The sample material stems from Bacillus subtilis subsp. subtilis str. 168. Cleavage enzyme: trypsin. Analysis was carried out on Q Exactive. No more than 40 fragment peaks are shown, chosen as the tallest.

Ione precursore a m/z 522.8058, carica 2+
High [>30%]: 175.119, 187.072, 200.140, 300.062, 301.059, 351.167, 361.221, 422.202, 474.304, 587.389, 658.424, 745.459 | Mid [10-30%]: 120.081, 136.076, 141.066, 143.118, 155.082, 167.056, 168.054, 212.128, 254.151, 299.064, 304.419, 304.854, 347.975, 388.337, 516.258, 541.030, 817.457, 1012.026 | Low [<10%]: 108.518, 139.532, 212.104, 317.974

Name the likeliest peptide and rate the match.
#1 EGLSAIISVR [very high]

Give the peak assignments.
175.119: y(1)
187.072: b(2)
361.221: y(3)
474.304: y(4)
587.389: y(5)
658.424: y(6)
745.459: y(7)